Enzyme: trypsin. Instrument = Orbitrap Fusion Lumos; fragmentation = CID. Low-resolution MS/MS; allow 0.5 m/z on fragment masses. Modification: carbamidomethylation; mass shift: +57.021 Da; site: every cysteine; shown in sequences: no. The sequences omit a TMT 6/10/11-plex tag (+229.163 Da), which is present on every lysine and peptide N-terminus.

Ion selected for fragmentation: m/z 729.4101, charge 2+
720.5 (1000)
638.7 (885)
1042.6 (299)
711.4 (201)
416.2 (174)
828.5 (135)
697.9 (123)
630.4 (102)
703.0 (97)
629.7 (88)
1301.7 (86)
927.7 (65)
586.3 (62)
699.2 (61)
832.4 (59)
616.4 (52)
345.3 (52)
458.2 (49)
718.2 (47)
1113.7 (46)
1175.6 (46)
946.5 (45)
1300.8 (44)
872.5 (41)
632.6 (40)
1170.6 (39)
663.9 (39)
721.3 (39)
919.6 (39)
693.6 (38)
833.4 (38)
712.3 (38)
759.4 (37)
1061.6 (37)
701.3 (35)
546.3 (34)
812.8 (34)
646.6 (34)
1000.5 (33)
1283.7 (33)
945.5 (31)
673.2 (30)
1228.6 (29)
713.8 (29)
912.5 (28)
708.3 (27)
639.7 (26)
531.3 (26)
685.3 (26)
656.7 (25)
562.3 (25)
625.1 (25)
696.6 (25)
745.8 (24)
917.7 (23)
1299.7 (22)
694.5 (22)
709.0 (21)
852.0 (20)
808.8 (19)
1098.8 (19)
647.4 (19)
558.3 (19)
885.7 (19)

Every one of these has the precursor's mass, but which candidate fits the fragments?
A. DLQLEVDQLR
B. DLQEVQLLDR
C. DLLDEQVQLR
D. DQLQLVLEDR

Best fit: A

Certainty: firm
Interpreted peaks: 416.2 y3; 531.3 y4; 630.4 y5; 759.4 y6; 872.5 y7; 1000.5 y8; 1113.7 y9; 345.3 b1; 458.2 b2; 586.3 b3; 828.5 b5; 927.7 b6; 1042.6 b7; 1170.6 b8; 1283.7 b9; 558.3 a3; 720.5 precursor-H2O^2